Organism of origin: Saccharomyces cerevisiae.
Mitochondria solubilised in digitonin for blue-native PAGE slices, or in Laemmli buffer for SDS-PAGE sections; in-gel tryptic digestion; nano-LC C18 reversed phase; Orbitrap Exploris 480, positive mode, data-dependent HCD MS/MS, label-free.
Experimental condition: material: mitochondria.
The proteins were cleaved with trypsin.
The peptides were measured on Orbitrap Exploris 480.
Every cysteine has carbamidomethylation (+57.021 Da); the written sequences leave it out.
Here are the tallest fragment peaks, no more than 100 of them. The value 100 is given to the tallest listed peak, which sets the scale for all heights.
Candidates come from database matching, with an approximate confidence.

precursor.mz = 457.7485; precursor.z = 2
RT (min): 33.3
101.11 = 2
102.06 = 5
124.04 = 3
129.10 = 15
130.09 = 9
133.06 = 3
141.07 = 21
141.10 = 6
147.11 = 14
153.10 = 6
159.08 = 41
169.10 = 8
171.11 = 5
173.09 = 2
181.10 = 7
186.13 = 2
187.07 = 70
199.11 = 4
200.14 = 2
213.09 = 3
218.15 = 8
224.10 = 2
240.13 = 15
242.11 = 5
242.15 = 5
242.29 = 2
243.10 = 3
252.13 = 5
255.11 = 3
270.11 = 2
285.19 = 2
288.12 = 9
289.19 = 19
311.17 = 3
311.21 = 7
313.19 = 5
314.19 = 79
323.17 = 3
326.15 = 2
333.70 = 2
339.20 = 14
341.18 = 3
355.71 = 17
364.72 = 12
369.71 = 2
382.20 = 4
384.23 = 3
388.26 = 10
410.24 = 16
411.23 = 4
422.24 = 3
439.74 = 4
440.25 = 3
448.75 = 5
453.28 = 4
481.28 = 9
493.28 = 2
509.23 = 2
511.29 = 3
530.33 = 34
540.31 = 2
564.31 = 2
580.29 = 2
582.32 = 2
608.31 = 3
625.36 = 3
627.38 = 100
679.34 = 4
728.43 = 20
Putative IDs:
1. GETPAAVAAK 0.99
PTMs: none
Formula: C39H67N11O14
Matched intensity: 83%
Bond coverage: 7 of 9
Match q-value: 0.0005
Precursor neutral mass: 913.482 Da
Annotation: 147.11 -> y(1) | 218.15 -> y(2) | 289.19 -> y(3) | 388.26 -> y(4) | 530.33 -> y(6) | 627.38 -> y(7) | 314.19 -> y(7)++ | 728.43 -> y(8) | 364.72 -> y(8)++ | 187.07 -> b(2) | 288.12 -> b(3) | 129.10 -> y(1)-H2O | 130.09 -> y(1)-NH3 | 200.14 -> y(2)-H2O | 355.71 -> y(8)-H2O++ | 270.11 -> b(3)-H2O | 509.23 -> b(6)-H2O | 608.31 -> b(7)-H2O | 679.34 -> b(8)-H2O | 159.08 -> a(2) | 448.75 -> precursor-H2O++ | 141.10 -> int. PA-CO | 169.10 -> int. PA | 171.11 -> int. AV | 181.10 -> int. TP-H2O | 199.11 -> int. TP | 240.13 -> int. PAA | 242.15 -> int. AAV | 313.19 -> int. AAVA | 339.20 -> int. PAAV | 341.18 -> int. TPAA | 410.24 -> int. PAAVA | 481.28 -> int. PAAVAA | 101.11 -> K immonium | 102.06 -> E immonium